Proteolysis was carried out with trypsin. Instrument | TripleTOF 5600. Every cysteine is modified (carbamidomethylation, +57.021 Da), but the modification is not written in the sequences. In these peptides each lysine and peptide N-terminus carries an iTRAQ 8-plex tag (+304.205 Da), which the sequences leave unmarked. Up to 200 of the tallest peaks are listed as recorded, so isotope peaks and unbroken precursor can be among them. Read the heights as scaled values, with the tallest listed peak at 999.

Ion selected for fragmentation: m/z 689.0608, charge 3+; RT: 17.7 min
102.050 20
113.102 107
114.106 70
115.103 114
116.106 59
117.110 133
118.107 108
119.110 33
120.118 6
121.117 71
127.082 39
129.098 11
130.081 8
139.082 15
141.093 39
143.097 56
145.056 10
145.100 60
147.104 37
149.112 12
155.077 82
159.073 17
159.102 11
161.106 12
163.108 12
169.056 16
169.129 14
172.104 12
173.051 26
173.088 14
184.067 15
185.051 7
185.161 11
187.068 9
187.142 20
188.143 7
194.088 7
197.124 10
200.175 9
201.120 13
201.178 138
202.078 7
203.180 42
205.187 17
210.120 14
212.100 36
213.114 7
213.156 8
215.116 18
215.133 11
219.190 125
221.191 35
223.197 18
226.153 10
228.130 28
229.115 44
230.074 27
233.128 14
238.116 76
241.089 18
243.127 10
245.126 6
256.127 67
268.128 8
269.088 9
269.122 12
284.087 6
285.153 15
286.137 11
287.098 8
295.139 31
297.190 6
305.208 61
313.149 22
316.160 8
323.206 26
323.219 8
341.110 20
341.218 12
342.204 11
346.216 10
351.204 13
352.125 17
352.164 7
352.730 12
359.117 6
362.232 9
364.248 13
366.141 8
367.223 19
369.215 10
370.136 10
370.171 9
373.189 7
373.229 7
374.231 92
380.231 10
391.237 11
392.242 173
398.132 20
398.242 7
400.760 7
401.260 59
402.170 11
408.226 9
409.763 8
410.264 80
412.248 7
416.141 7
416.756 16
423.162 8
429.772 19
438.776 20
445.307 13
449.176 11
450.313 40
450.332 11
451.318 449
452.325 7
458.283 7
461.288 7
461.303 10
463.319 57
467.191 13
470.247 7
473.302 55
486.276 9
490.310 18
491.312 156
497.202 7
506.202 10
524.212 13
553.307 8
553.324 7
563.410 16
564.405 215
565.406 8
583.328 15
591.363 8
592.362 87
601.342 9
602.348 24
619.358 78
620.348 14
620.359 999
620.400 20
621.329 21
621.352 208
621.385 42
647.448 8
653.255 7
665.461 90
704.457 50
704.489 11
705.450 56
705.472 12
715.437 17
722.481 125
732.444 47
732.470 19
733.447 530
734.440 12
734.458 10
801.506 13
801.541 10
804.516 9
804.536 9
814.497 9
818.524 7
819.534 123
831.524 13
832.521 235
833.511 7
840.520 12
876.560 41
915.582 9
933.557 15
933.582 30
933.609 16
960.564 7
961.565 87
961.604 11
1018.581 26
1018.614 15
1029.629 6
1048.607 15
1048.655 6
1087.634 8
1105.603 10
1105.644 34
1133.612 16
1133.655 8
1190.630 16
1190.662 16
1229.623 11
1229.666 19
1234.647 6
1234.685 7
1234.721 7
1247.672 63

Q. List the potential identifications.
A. SVEIVEGNGGPGTIK, firm, 99%

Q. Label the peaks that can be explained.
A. [(113.102, "reporter"), (114.106, "reporter"), (115.103, "reporter"), (116.106, "reporter"), (117.110, "reporter"), (118.107, "reporter"), (119.110, "reporter"), (120.118, "reporter"), (121.117, "reporter"), (342.204, "int(VEI)"), (352.730, "y4-H2O^2+"), (364.248, "a1"), (369.215, "int(PGTI)"), (392.242, "b1"), (401.260, "y5-H2O^2+"), (410.264, "y5^2+"), (429.772, "y6-H2O^2+"), (438.776, "y6^2+"), (451.318, "y1"), (452.325, "y1 13C"), (458.283, "y7-H2O^2+"), (463.319, "a2"), (473.302, "b2-H2O"), (491.312, "b2"), (564.405, "y2"), (565.406, "y2 13C"), (592.362, "a3"), (602.348, "b3-H2O"), (620.359, "b3"), (647.448, "y3-H2O"), (665.461, "y3"), (704.457, "y4-H2O"), (705.450, "y4-NH3"), (715.437, "b4-H2O"), (722.481, "y4"), (733.447, "b4"), (801.506, "y5-H2O"), (804.516, "a5"), (814.497, "b5-H2O"), (819.534, "y5"), (832.521, "b5"), (876.560, "y6"), (933.557, "y7"), (961.565, "b6"), (1018.581, "b7"), (1087.634, "y9-NH3"), (1229.623, "b10-NH3")]

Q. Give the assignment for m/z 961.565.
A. You are looking at b6 at m/z 961.565, which corresponds to the first 6 residues (SVEIVE), charge 1+.

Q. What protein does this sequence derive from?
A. Bet v I/Major latex protein domain-containing protein (Ahy_B01g055598, A0A445AWT1), residues 39 to 53 (shared; other genes: 8).

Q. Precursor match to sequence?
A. theoretical_mz=689.0632; error=-3.4 ppm.

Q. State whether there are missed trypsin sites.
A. No missed cleavages.